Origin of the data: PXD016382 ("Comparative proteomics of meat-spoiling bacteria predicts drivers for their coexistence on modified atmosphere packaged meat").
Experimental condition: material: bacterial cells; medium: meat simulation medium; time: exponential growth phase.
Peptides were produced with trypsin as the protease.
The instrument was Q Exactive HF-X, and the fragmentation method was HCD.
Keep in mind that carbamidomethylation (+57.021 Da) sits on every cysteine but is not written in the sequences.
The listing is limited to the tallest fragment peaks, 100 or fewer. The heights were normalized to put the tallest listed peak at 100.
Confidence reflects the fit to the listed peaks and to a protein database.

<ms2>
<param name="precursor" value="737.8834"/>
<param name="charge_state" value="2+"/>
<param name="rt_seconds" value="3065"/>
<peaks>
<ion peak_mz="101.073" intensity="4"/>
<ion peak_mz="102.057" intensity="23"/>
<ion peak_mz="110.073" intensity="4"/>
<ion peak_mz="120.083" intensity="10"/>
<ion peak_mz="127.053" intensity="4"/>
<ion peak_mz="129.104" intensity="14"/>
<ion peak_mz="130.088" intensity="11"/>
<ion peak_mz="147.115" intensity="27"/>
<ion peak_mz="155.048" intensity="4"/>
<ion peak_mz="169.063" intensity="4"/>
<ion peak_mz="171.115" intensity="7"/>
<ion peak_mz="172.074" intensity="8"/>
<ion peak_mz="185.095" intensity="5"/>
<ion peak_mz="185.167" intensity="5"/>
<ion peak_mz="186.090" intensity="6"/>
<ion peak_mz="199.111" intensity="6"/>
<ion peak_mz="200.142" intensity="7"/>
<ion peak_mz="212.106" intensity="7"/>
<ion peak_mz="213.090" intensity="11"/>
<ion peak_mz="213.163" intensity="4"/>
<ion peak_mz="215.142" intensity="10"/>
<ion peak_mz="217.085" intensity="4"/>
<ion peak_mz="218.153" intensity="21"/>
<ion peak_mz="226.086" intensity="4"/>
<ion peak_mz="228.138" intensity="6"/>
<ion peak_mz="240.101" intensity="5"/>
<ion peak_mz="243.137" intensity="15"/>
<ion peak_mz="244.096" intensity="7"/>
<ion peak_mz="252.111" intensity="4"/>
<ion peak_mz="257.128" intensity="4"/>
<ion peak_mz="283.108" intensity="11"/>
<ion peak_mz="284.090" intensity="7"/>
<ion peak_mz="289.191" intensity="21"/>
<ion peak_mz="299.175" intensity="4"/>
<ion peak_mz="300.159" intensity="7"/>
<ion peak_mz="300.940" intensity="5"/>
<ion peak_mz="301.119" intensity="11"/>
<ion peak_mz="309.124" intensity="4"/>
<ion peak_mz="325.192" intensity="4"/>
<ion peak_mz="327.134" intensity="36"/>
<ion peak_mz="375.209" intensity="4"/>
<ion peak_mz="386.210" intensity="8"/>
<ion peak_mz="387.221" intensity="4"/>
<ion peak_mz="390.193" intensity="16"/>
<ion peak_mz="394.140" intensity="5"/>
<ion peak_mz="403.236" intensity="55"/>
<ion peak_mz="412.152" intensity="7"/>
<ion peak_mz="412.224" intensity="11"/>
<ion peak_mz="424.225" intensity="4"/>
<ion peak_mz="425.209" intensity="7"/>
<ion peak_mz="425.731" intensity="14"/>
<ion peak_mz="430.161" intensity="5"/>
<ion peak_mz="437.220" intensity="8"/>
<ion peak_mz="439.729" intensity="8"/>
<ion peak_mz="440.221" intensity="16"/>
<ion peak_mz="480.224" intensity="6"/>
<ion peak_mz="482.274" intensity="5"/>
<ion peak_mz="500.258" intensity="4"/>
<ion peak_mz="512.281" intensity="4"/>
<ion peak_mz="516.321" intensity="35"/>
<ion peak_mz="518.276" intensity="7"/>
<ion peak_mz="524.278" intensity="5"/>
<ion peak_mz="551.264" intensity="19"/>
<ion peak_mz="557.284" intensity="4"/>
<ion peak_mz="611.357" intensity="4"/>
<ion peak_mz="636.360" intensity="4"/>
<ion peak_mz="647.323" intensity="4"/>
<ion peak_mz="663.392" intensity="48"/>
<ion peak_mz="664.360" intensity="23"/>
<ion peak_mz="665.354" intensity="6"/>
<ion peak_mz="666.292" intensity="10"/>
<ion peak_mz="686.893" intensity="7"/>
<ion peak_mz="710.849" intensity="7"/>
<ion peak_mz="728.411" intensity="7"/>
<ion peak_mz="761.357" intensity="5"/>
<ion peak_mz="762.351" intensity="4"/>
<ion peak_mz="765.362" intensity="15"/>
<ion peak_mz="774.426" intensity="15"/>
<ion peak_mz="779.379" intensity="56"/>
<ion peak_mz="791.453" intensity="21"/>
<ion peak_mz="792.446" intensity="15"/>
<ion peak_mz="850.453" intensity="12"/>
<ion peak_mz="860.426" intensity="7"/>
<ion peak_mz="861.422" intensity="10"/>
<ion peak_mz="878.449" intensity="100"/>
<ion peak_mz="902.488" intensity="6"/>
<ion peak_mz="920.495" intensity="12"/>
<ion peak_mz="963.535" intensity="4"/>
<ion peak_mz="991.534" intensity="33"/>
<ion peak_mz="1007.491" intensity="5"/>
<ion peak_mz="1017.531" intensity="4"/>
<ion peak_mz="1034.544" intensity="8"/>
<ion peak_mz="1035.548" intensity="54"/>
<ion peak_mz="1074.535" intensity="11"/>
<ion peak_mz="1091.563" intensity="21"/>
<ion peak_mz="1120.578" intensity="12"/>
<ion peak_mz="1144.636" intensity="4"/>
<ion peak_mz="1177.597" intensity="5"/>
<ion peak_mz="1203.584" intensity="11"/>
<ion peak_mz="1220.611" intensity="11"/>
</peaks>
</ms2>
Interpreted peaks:
147.12 → y1
425.21 → y3
524.28 → y4
1035.55 → y9
518.28 → y9^2
213.09 → b2
327.13 → b3
440.22 → b4
129.10 → y1-H2O
130.09 → y1-NH3
1017.53 → y9-H2O
309.12 → b3-H2O
185.10 → a2
412.22 → a4
102.06 → imm. E
Candidates, best first:
  DPNLPETLAVYDK	confident
Modified residues: none; Mass error: +11.6 ppm; Share of listed intensity explained: 20%; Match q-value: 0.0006; Order not shown by the fragments: D1-P2, P5-A9, Y11-D12
Probably co-isolated: LGEHNIDVLEGNEQFINAAK (3+, m/z 737.72): b2 171.12, y2 218.15, y3 289.19, b3 300.16, y4 403.24, b4 437.22, y5 516.32, b5 551.26, y6 663.39, b7 779.38, y7 791.45, b8 878.45, y8 920.50, b9 991.53, y9 1034.54, y10 1091.56, b10 1120.58, b11 1177.60, y11 1220.61